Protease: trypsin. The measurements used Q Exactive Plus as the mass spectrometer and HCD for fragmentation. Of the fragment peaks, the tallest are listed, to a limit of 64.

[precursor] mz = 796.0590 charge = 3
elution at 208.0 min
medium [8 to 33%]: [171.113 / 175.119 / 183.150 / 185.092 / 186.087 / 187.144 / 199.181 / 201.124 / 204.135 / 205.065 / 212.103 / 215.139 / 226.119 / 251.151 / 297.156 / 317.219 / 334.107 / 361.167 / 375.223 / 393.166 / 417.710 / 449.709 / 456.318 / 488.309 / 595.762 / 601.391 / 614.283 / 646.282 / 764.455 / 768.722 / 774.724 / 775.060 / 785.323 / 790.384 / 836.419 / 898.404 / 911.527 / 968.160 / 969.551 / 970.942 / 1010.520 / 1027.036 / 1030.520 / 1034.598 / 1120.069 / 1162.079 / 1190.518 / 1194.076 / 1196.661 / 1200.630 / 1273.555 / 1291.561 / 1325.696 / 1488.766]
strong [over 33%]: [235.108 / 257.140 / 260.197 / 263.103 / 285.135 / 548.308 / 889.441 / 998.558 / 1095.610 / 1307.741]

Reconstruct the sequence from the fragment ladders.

The precursor appears at m/z 796.0590 with charge 3+; its neutral mass is 2385.155 Da.

y ladder, read from the C-terminal end, beginning with water plus a proton (19.018):
y2 260.197: +241.179 = possibly K + L/I
y3 375.223: +115.026 = D
y4 488.309: +113.086 = L/I
y5 601.391: +113.082 = L/I
y6 764.455: +163.064 = Y
y7 911.527: +147.072 = F
y8 998.558: +87.031 = S
y9 1095.610: +97.052 = P
y10 1196.661: +101.051 = T
y11 1325.696: +129.035 = E
y12 1488.766: +163.070 = Y
Between the last y ion and the whole peptide (MH+): 897.40 = a stretch that the mass alone does not identify

With a proton (1.007) as the starting point, the b ladder from the N-terminus reads:
b2 205.065: +204.058 = possibly G + M(+15.99)
b3 334.107: +129.042 = E
b(n) 785.323: +451.216 = a stretch that the mass alone does not identify
b(n) 898.404: +113.081 = L/I
b(n) 1190.518: +292.114 = possibly E + Y
b(n) 1291.561: +101.043 = T

That gives [204.058]E[451.216]LYETPSFYLLD[241.179]; these steps do not settle the rest. L = Leu or Ile.

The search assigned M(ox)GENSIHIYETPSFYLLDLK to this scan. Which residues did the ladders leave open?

M(ox)G accounts for the 204.058 gap (calc. 204.057).
NSIH accounts for the 451.216 gap (calc. 451.218).
LK accounts for the 241.179 gap (calc. 241.179).
Its calculated mass is 2385.156 Da, and the precursor gives 2385.155.

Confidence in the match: 99%
Annotation: 235.108 is int SF | 1095.610 is y(9)+ | 548.308 is y(9)++ | 260.197 is y(2)+ | 998.558 is y(8)+ | 1196.661 is y(10)+ | 1488.766 is y(12)+ | 775.060 is parent-CH4SO+++ isotope | 764.455 is y(6)+ | 393.166 is b(7)++ | 205.065 is b(2)+ | 1325.696 is y(11)+ | 911.527 is y(7)+ | 601.391 is y(5)+ | 785.323 is b(7)+ | 774.724 is parent-CH4SO+++ | 898.404 is b(8)+ | 1291.561 is b(11)+ | 185.092 is int PS | 334.107 is b(3)+ | 488.309 is y(4)+ | 595.762 is b(10)++ | 251.151 is int IH | 790.384 is parent-NH3+++ | 1120.069 is y(19)++ | 1273.555 is b(11)-H2O+ | 646.282 is b(11)++ | 375.223 is y(3)+ | 449.709 is b(8)++ | 1190.518 is b(10)+ | 1027.036 is y(17)++ | 201.124 is int SI